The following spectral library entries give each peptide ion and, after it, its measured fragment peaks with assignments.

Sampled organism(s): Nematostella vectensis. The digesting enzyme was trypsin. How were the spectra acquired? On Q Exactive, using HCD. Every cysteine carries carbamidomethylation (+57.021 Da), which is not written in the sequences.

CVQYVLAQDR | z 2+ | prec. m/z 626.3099
1. 96.05: 2
2. 97.94: 3
3. 98.06: 1
4. 101.07: 10 [imm. Q]
5. 110.28: 2
6. 126.06: 5
7. 133.04: 12 [a1]
8. 136.08: 1 [imm. Y]
9. 141.10: 7
10. 169.10: 10
11. 175.12: 18 [y1]
12. 187.09: 2
13. 195.11: 4
14. 214.10: 3
15. 215.08: 10
16. 228.13: 3 [int(VQ)]
17. 232.11: 100 [a2]
18. 242.10: 3 [b2-H2O]
19. 243.08: 3
20. 246.12: 1
21. 247.11: 1
22. 260.11: 33 [b2]
23. 264.13: 3 [int(QY-CO)]
24. 274.12: 1
25. 277.13: 4
26. 290.14: 4 [y2]
27. 292.13: 4 [int(QY)]
28. 330.15: 3
29. 370.15: 2 [b3-H2O]
30. 371.14: 4 [b3-NH3]
31. 374.17: 3
32. 378.18: 4
33. 378.68: 6
34. 379.18: 7
35. 388.16: 24 [b3]
36. 391.20: 3 [int(VQY)]
37. 401.18: 1 [y3-NH3]
38. 418.20: 7 [y3]
39. 426.70: 1
40. 427.21: 8
41. 472.21: 1 [y4-NH3]
42. 475.23: 3
43. 475.73: 9
44. 476.23: 18
45. 487.76: 10 [y8-H2O^2+]
46. 489.24: 19 [y4]
47. 523.23: 1
48. 551.23: 6 [b4]
49. 602.33: 33 [y5]
50. 617.81: 3
51. 650.30: 1 [b5]
52. 660.29: 1
53. 701.39: 28 [y6]
54. 755.35: 3
55. 757.35: 4
56. 853.41: 4
57. 864.46: 32 [y7]
58. 950.45: 3
59. 951.45: 3
60. 974.50: 1 [y8-H2O]
61. 975.49: 11 [y8-NH3]
62. 992.51: 39 [y8]
63. 1091.59: 1 [y9]
Certainty: 99%

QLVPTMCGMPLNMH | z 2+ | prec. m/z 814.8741
1. 120.08: 5
2. 129.07: 5
3. 129.10: 4
4. 133.04: 2 [imm. C(cam)]
5. 136.08: 2
6. 143.16: 3
7. 143.17: 3
8. 156.08: 36 [y1]
9. 169.13: 3 [int(VP-CO)]
10. 171.11: 7 [int(PT-CO)]
11. 173.09: 3
12. 181.10: 12 [int(PT-H2O)]
13. 196.14: 11
14. 197.13: 25 [int(VP)]
15. 199.11: 16 [int(PT)]
16. 214.16: 68 [a2]
17. 214.18: 3
18. 224.14: 36 [b2-H2O]
19. 224.16: 2
20. 225.12: 12 [b2-NH3]
21. 242.15: 100 [b2]
22. 253.20: 3
23. 278.19: 7
24. 287.12: 10 [y2]
25. 312.14: 9
26. 313.22: 2 [a3]
27. 323.21: 27 [b3-H2O]
28. 324.19: 17 [b3-NH3]
29. 325.19: 15 [int(PLN)]
30. 341.22: 89 [b3]
31. 349.10: 3 [int(MCG)]
32. 401.16: 10 [y3]
33. 456.23: 10 [int(MPLN)]
34. 462.19: 2
35. 490.18: 2 [int(PTMC)]
36. 504.28: 2
37. 593.29: 2
38. 594.27: 3 [y5-NH3]
39. 602.24: 12
40. 611.30: 83 [y5]
41. 644.77: 37 [y11^2+]
42. 660.23: 3
43. 678.24: 17 [int(PTMCGM)]
44. 694.30: 3 [y12^2+]
45. 731.44: 3
46. 742.33: 2 [y6]
47. 799.36: 15 [y7]
48. 805.87: 10 [p-H2O^2+]
49. 888.38: 6
50. 942.37: 5 [y8-NH3]
51. 959.39: 15 [y8]
52. 1000.44: 3 [b9-H2O]
53. 1002.42: 3
54. 1065.07: 2
55. 1090.43: 11 [y9]
56. 1116.44: 2
57. 1133.46: 11
58. 1191.49: 8 [y10]
59. 1201.46: 2
60. 1209.74: 3
61. 1270.52: 8 [y11-H2O]
62. 1271.50: 11 [y11-NH3]
63. 1288.53: 91 [y11]
64. 1387.59: 8 [y12]
Certainty: 99%

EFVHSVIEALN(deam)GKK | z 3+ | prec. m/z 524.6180
1. 110.07: 26 [imm. H]
2. 120.08: 100 [imm. F]
3. 129.10: 81 [y1-H2O]
4. 130.09: 21 [y1-NH3]
5. 136.08: 21
6. 141.10: 11
7. 143.08: 9
8. 147.11: 37 [y1]
9. 155.08: 10
10. 157.13: 8
11. 169.10: 13
12. 169.13: 13
13. 173.13: 45
14. 175.12: 17
15. 186.12: 12
16. 188.07: 8
17. 201.12: 23
18. 207.11: 11
19. 213.09: 22
20. 215.14: 8
21. 221.13: 39
22. 233.09: 10
23. 233.17: 8
24. 243.13: 9
25. 244.17: 9
26. 249.12: 32 [a2]
27. 251.15: 9
28. 270.11: 10
29. 277.12: 8 [b2]
30. 283.14: 14
31. 301.15: 11 [int(N(deam)GK)]
32. 320.20: 19
33. 327.17: 12
34. 332.23: 22 [y3]
35. 359.19: 8
36. 397.21: 11
37. 431.69: 9
38. 443.27: 11
39. 447.26: 67 [y4]
40. 483.27: 15
41. 483.76: 10
42. 495.24: 9 [b4-H2O]
43. 519.25: 15
44. 532.80: 8
45. 542.34: 11
46. 560.34: 20 [y5]
47. 582.26: 13 [b5-H2O]
48. 631.38: 21 [y6]
49. 639.39: 46
50. 650.29: 18
51. 663.32: 16
52. 681.33: 33 [b6-H2O]
53. 699.35: 10 [b6]
54. 702.42: 9
55. 727.37: 8
56. 742.41: 11 [y7-H2O]
57. 760.42: 19 [y7]
58. 794.42: 14 [b7-H2O]
59. 813.39: 13
60. 846.46: 10
61. 923.46: 9 [b8-H2O]
62. 949.47: 9
63. 1010.49: 9
64. 1123.57: 14
Certainty: 99%